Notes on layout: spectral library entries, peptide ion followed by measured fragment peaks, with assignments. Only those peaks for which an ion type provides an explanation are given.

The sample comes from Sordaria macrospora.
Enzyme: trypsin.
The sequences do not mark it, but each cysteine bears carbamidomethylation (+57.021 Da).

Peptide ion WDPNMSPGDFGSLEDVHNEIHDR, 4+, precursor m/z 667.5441
(184.108,3) (int PN-CO)
(212.103,51) (int PN)
(237.133,4) (int VH)
(246.089,3) (int NM)
(270.108,46) (int PGD)
(274.120,5) (a2)
(290.146,5) (y2)
(302.114,11) (b2)
(327.130,4) (int DPN)
(343.143,21) (int PNM)
(357.140,14) (int SPGD)
(417.177,3) (int PGDF)
(427.206,31) (y3)
(430.174,25) (int PNMS)
(445.189,3) (int SLED)
(458.170,5) (int DPNM)
(513.212,10) (b4)
(540.287,17) (y4)
(627.224,5) (b5-NH3)
(644.246,37) (b5)
(669.327,18) (y5)
(713.268,11) (b6-H2O)
(723.843,3) (y12-NH3^2)
(731.283,23) (b6)
(752.354,3) (y13-NH3^2)
(783.377,69) (y6)
(825.386,3) (y14-H2O^2)
(891.895,5) (y15^2)
(920.429,95) (y7)
(960.423,6) (y17-NH3^2)
(1000.385,6) (b9)
(1019.495,46) (y8)
(1134.521,41) (y9)
(1245.563,7) (y10-H2O)
(1263.556,40) (y10)
(1376.653,35) (y11)
(1463.694,22) (y12)
(1502.697,8) (y13-H2O)
(1520.707,100) (y13)
(1667.767,39) (y14)
(1936.877,91) (y17)
Match probability: 99%

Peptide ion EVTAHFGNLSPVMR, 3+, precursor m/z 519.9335
(120.081,4) (imm F)
(169.134,5) (int PV-CO)
(175.119,11) (y1)
(197.129,4) (int PV)
(201.123,17) (a2)
(209.103,2) (int AH)
(211.107,3) (b2-H2O)
(229.118,2) (b2)
(257.140,2) (int HF-CO)
(285.134,3) (int HF)
(289.132,5) (y2-NH3)
(306.159,6) (y2)
(310.151,6) (int TAH)
(312.154,3) (b3-H2O)
(383.192,1) (b4-H2O)
(405.227,8) (y3)
(456.197,3) (int HFGN)
(457.218,1) (int TAHF)
(485.255,5) (y4-NH3)
(502.280,100) (y4)
(572.280,1) (y5-NH3)
(579.298,2) (y10^2)
(589.313,21) (y5)
(667.319,5) (b6-H2O)
(702.393,2) (y6)
(724.344,6) (b7-H2O)
(816.439,1) (y7)
(828.397,2) (a8)
(838.385,41) (b8-H2O)
(856.394,7) (b8)
(873.461,9) (y8)
(951.468,14) (b9-H2O)
(969.481,2) (b9)
(1020.528,8) (y9)
Match probability: 99%